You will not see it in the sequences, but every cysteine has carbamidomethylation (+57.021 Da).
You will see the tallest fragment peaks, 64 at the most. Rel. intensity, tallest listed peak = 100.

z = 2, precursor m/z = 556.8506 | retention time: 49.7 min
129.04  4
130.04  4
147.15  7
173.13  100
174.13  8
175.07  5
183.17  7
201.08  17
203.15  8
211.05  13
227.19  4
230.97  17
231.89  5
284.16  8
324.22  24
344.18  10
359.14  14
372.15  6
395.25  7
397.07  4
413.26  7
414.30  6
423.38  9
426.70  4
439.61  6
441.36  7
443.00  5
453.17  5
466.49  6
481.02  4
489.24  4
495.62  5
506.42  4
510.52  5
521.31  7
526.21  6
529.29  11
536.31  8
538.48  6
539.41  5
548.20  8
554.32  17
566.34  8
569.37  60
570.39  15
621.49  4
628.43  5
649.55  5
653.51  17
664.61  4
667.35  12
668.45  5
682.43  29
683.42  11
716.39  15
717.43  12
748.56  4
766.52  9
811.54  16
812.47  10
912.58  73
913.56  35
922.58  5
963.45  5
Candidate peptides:
1) SITELPILVK [secure]
Error: +1.2 ppm | Intensity explained: 55% | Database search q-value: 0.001 | Precursor neutral mass: 1111.687 Da
Fragment ions: 173.13: a2; 912.58: y8; 569.37: y5; 913.56: y8 13C; 682.43: y6; 201.08: b2; 811.54: y7; 570.39: y5 13C; 359.14: y3; 683.42: y6 13C; 812.47: y7 13C; 284.16: b3-H2O; 413.26: b4-H2O; 147.15: y1; 183.17: b2-H2O; 526.21: b5-H2O; 130.04: y1-NH3; 129.04: y1-H2O

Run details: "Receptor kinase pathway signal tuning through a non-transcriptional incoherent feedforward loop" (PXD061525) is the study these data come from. The biological source of the sample is Arabidopsis thaliana. Sample conditions: treatment: CLE45 peptide; material: roots; dose: 20 nM; time: 3 h treatment; extract: anti-GFP immunoprecipitate, gel lane 15-250 kDa. Digest: trypsin. Instrument | Orbitrap Fusion. Fragment masses are of low resolution, good to about 0.5 m/z.